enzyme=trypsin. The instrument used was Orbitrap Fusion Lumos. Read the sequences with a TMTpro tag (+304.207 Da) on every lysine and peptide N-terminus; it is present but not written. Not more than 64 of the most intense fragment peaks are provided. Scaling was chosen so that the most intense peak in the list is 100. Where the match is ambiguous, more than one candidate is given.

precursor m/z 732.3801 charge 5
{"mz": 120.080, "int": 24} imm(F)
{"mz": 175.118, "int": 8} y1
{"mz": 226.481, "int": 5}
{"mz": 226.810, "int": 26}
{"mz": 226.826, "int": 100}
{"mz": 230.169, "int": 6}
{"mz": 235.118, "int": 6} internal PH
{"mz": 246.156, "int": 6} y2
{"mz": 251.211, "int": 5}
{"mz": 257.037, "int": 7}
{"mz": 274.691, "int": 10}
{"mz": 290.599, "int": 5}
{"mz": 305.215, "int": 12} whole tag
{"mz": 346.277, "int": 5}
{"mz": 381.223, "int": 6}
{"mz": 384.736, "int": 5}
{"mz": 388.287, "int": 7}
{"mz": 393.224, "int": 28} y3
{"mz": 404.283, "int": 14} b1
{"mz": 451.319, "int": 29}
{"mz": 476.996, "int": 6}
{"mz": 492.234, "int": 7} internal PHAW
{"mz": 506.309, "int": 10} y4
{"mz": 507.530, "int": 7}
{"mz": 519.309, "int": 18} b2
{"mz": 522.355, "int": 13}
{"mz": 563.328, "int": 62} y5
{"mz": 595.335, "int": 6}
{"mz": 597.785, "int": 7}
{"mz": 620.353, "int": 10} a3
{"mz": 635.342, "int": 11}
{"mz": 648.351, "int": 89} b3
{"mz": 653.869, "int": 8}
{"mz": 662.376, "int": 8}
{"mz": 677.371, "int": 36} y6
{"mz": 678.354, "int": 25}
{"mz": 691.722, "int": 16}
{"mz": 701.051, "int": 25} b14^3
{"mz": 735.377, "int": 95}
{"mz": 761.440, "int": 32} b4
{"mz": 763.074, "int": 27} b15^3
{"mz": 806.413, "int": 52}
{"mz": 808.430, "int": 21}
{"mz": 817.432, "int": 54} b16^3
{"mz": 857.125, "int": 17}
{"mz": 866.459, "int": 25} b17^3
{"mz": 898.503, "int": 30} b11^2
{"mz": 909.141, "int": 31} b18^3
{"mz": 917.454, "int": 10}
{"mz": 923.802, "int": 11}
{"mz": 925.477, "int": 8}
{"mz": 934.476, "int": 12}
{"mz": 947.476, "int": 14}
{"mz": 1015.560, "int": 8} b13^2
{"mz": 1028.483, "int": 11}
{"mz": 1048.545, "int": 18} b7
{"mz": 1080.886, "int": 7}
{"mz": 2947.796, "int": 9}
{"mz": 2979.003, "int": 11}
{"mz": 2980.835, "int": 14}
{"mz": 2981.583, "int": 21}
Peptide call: VDEIATDVDKTPHAWYFQQAGNGIFAR 0.90
Modifications: only the fixed ones | Formula: C154[13C]14H251N39[15N]4O48 | Mass error: -6.3 ppm | Cleavages seen: 18 of 26 | Order not fixed by the main ion series: A5-D7, V8-T11, P12-H13, Q19-G21